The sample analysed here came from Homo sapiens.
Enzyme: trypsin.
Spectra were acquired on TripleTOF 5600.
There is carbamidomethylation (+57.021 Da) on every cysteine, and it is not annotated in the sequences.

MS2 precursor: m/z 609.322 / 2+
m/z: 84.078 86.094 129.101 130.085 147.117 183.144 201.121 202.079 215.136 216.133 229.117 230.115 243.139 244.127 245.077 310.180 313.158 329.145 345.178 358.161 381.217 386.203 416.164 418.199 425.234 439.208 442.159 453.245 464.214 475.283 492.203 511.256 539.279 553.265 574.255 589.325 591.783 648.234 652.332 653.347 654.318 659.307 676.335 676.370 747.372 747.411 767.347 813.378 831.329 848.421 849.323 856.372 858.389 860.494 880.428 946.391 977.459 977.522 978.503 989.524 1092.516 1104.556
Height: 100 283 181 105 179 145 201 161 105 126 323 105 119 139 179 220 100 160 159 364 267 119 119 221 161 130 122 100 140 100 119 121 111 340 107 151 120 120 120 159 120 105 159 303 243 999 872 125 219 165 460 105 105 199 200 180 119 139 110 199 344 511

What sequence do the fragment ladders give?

Charge 2+ and m/z 609.322 put the neutral mass of the precursor at 1216.629 Da.

y series, reading in from the C-terminus, initial value water plus a proton (19.018):
y? 475.283: +456.265 = an open gap
y? 589.325: +114.042 = N
y? 676.370: +87.045 = S
y? 747.411: +71.041 = A
y? 860.494: +113.083 = L/I
y? 989.524: +129.030 = E
y? 1104.556: +115.032 = D
Whole peptide (MH+) minus the last y ion: 113.08 = L/I

Start at 1.007 (a proton) and follow the b series from the N-terminus:
b2 229.117: +228.110 = a gap consistent with D + L/I, or E + V, or M + P
b3 358.161: +129.044 = E

That gives LDELASN{456.265}; these steps do not settle the rest. Read L as L or I.

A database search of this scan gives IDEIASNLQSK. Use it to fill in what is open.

Gap 456.265 -> LQSK (456.270)
Total: 1216.630 Da calculated, 1216.629 Da from the precursor.

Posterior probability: 0.99
Identified fragments: 86.094 L/I immonium | 129.101 y1-H2O | 130.085 y1-NH3 | 201.121 a2 | 216.133 y2-H2O | 229.117 b2 | 345.178 y3-NH3 | 358.161 b3 | 386.203 internal IASN | 475.283 y4 | 589.325 y5 | 676.370 y6 | 747.411 y7 | 860.494 y8 | 989.524 y9 | 1104.556 y10